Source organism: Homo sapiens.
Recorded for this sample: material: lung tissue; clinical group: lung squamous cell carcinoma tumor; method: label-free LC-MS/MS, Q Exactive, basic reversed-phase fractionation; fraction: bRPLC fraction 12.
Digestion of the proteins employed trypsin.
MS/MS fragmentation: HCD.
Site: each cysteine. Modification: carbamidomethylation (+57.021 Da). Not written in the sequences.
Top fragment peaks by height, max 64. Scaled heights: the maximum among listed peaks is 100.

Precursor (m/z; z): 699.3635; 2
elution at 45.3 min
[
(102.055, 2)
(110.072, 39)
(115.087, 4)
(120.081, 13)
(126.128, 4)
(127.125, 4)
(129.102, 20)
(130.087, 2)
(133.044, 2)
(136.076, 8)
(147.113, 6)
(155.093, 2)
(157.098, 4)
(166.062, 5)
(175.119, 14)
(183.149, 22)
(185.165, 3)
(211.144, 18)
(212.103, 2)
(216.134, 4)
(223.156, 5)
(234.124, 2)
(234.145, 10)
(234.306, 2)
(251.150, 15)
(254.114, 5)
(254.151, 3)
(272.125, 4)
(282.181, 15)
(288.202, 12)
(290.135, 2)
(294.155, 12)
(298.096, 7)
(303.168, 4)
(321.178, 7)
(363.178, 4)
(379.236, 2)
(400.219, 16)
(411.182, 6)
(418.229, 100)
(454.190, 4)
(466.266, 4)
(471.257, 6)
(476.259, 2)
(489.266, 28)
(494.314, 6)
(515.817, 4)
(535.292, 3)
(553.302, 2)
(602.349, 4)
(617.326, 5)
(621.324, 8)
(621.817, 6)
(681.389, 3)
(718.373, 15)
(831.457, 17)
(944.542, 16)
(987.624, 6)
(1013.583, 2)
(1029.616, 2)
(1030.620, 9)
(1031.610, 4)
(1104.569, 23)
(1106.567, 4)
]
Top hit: (+43.01)-LHCLLTAEELR (99%)
Mods: carbamylation on the N-terminus
Mass error: -0.6 ppm
Bond coverage: 8 of 10
From protein: Endoribonuclease Dicer (DICER1, Q9UPY3)
Observed mass: 1396.712 Da
Residues the ladder does not order: A7-E9
Labelled peaks: 175.12 = y1+; 288.20 = y2+; 617.33 = y5+; 718.37 = y6+; 831.46 = y7+; 944.54 = y8+; 1104.57 = y9+; 621.32 = y10++; 157.10 = b1+; 294.16 = b2+; 454.19 = b3+; 400.22 = y3-NH3+; 129.10 = a1+; 411.18 = internal HCL; 102.06 = imm. E; 110.07 = imm. H; 133.04 = imm. C(cam)